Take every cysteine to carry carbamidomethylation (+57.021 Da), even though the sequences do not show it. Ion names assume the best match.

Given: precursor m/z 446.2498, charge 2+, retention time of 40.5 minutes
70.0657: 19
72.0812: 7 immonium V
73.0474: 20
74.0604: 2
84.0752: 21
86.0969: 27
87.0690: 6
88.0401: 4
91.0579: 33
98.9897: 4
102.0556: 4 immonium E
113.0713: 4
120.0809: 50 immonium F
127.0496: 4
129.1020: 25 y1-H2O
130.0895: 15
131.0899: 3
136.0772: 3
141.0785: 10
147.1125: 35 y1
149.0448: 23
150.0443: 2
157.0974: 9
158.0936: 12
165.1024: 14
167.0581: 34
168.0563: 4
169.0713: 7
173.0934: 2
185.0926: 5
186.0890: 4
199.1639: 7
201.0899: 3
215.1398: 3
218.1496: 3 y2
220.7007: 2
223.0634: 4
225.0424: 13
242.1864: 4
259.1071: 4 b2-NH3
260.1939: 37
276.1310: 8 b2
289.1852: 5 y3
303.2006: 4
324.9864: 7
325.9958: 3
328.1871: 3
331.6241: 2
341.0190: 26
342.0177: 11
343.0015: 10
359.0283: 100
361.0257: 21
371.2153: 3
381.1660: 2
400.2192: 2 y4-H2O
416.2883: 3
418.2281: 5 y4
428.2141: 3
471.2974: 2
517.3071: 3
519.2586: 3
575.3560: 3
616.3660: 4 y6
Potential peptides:
#1 FQVVEAAK - 0.99
Modifications: none; Chemical formula: C41H66N10O12; Calculated mass: 890.4862 Da; Intensity explained: 21%; Cleavages seen: 5 of 7; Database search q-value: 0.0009; Species: Streptococcus pneumoniae; Stretches of unproven order: F1-Q2

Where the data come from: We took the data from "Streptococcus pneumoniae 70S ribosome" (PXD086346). organism=Streptococcus pneumoniae TIGR4. Sample details: strain: TIGR4; material: purified 70S ribosome; extract: in-gel trypsin digest, three gel slices. Digestion was done with trypsin. Spectrometer: Q Exactive HF.